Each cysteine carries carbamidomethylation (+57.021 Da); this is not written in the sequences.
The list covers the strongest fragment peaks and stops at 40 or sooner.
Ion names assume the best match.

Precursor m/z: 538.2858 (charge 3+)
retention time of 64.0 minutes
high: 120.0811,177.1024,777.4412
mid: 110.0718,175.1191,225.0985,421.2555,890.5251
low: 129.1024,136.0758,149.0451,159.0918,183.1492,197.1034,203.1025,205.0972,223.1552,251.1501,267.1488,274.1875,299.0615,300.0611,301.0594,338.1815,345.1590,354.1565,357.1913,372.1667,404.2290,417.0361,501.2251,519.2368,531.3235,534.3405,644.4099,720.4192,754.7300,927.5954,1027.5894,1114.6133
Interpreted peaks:
y1 +R: 175.1191
y2 +V: 274.1875
y3 +F: 421.2555
y4 +L: 534.3405
y5 +W: 720.4192
y6 +G: 777.4412
y7 +I: 890.5251
y8 +H: 1027.5894
y9 +S: 1114.6133
b2 +GF: 205.0972
y3-NH3: 404.2290
a2: 177.1024
int SH-CO: 197.1034
int HI-CO: 223.1552
int SH: 225.0985
int HI: 251.1501
int SHI: 338.1815
int FSH-H2O: 354.1565
int IGW: 357.1913
int FSH: 372.1667
int FFSH: 519.2368
imm H: 110.0718
imm F: 120.0811
imm W: 159.0918
Top candidate: GFFFSHIGWLFVR, probability 99%
Backbone bonds with an ion: 10 of 12
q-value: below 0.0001
Taxon: Homo sapiens
Neutral mass: 1611.836 Da
Residues the ladder does not order: G1-F2

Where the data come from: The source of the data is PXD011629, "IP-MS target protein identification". Sample conditions: material: SDS-PAGE gel band of immunoprecipitate; treatment: immunoprecipitation with monoclonal antibody; extract: antibody pull-down, in-gel digest. Digestion of the proteins employed trypsin. Fragmentation mode: HCD.